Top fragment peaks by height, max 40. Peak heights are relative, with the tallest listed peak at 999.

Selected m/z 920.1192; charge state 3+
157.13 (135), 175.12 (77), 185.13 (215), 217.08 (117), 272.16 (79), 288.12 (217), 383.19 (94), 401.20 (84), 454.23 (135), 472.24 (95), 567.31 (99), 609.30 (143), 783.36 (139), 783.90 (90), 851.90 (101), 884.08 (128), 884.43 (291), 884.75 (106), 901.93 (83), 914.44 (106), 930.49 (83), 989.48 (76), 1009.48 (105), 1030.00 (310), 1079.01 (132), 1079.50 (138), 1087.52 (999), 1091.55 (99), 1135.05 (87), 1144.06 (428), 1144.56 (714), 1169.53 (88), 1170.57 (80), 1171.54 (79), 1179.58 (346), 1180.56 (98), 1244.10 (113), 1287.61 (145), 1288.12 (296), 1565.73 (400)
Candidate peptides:
1. LASEALN(deam)GTVVHPGEEFSFNQAVGQR (confidence 90%)
Mods: deamidation on N7 | Precursor mass error: -0.0 ppm | Backbone bonds with an ion: 9 of 25 | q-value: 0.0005 | Taxon: Enterocloster hominis | Residues whose order the peaks leave open: L1-A2, G8-V11, P13-Q25
Marked peaks: a2 157.13; y1 175.12; b2 185.13; internal SE 217.08; b3 272.16; internal ASE 288.12; b4-H2O 383.19; b4 401.20; b5-H2O 454.23; b5 472.24; b6-H2O 567.31; y14 2+ 783.36; y15 2+ 851.90; p-NH3 3+ 914.44; y9-NH3 989.48; y19 2+ 1030.00; y20-NH3 2+ 1079.01; y20 2+ 1087.52; y21-H2O 2+ 1135.05; y21 2+ 1144.06; y21 2+ isotope 1144.56; y22-H2O 2+ 1170.57; y22 2+ 1179.58; y23 2+ 1244.10; y24 2+ 1287.61; y14 1565.73

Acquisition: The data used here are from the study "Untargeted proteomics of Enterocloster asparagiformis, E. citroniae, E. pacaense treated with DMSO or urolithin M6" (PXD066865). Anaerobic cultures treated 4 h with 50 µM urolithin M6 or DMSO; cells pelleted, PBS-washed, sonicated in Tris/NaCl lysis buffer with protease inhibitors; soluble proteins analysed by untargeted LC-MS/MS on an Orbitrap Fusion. The sample: material: cell lysate; treatment: vehicle (DMSO); time: 4 h. Proteolytic enzyme: trypsin. The instrument in this experiment was Orbitrap Fusion.